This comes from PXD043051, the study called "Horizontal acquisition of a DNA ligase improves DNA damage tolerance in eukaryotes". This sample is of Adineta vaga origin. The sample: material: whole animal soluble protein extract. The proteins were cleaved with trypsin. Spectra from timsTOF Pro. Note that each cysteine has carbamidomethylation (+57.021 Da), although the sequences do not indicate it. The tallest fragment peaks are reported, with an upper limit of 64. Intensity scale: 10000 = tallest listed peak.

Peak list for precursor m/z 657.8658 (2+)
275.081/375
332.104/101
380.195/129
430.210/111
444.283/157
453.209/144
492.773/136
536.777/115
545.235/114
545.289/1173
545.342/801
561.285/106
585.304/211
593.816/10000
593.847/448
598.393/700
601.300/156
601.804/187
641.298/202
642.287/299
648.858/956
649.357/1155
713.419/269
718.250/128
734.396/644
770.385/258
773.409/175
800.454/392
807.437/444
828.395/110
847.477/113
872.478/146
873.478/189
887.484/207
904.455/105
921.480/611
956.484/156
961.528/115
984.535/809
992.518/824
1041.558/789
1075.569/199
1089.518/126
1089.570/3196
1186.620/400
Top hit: KPPANFDSIVAR, confident
Modified residues: none
Molecular formula: C59H95N17O17
Matched intensity: 74%
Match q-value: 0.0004
Neutral mass: 1313.717 Da
Peak identities:
* 545.342 = y5
* 807.437 = y7
* 921.480 = y8
* 992.518 = y9
* 1089.570 = y10
* 545.289 = y10^2
* 1186.620 = y11
* 593.816 = y11^2
* 770.385 = b7
* 904.455 = y8-NH3
* 536.777 = y10-NH3^2
* 585.304 = y11-NH3^2
* 648.858 = prec-H2O^2
* 380.195 = internal PPAN
* 430.210 = internal PANF
* 545.235 = internal PANFD
* 642.287 = internal PPANFD
* 649.357 = prec-H2O^2 13C